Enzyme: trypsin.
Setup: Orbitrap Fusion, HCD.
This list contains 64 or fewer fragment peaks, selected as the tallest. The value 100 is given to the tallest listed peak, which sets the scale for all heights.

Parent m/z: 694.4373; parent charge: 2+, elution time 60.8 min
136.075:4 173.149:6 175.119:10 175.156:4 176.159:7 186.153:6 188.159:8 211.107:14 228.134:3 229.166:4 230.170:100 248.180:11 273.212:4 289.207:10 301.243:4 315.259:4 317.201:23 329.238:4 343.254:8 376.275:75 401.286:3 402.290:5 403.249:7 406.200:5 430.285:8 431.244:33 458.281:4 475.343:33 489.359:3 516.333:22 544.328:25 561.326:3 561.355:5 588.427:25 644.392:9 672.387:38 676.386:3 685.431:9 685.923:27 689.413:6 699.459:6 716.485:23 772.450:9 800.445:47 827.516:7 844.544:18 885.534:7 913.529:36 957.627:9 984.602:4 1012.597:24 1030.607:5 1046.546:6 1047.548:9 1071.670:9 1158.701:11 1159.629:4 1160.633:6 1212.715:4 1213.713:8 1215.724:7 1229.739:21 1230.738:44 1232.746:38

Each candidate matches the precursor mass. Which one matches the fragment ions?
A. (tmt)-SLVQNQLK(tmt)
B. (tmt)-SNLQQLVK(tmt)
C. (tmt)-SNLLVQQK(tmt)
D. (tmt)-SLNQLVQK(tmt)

B fits best. Count the b and y ions that match: 6 for A, 14 for B, 8 for C and 9 for D.

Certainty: near certain
Fragment annotation:
ion	m/z
internal NL	228.134
intact tag	230.170
a1	289.207
b1	317.201
y1	376.275
a2	403.249
b2	431.244
y2	475.343
a3	516.333
b3	544.328
y3	588.427
a4	644.392
b4	672.387
parent-H2O++	685.431
parent-NH3++	685.923
y4-NH3	699.459
y4	716.485
a5	772.450
b5	800.445
y5-NH3	827.516
y5	844.544
a6	885.534
b6	913.529
y6	957.627
a7	984.602
b7	1012.597
y7	1071.670